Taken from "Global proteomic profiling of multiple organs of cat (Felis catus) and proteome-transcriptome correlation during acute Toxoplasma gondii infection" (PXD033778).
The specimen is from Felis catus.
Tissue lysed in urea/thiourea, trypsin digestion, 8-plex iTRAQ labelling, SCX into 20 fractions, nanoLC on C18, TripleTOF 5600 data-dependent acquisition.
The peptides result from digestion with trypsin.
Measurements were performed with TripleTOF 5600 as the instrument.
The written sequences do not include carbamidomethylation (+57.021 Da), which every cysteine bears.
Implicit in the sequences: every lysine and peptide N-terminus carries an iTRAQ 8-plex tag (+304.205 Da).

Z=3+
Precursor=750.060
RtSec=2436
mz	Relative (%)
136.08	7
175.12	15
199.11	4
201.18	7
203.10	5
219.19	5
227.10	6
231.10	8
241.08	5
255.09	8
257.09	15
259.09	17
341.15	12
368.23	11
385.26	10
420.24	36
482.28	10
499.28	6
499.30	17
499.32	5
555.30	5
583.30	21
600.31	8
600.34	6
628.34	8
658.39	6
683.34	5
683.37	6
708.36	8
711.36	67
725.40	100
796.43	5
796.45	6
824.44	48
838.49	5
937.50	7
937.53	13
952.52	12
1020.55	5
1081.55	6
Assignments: {"136.08": "imm(Y)", "175.12": "y(1)", "199.11": "int PE-CO", "203.10": "int TE-CO", "227.10": "int PE", "231.10": "int TE", "241.08": "int EE-H2O", "259.09": "int EE", "341.15": "int PEN", "368.23": "y(3)-NH3", "385.26": "y(3)", "420.24": "b(1)", "482.28": "y(4)-NH3", "499.30": "y(4)", "555.30": "a(2)", "583.30": "b(2)", "628.34": "y(5)", "683.37": "a(3)", "708.36": "y(6)-NH3", "711.36": "b(3)", "725.40": "y(6)", "796.45": "a(4)", "824.44": "b(4)", "838.49": "y(7)", "937.53": "b(5)", "952.52": "y(8)", "1020.55": "b(6)-H2O", "1081.55": "y(9)"}
Proposed peptide: DYQLLTEENIPENPLR
Confidence in the match: 0.99
PTMs: only the fixed ones; Calculated monoisotopic mass: 2247.1690 Da; Matched intensity: 85%; Bond coverage: 13 of 15; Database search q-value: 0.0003; Protein: Signal transducer and activator of transcription (STAT2, A0ABI7ZXY7); Residues: 647-662; Taxon: Felis catus; Residues whose order the peaks leave open: T6-E7, P14-L15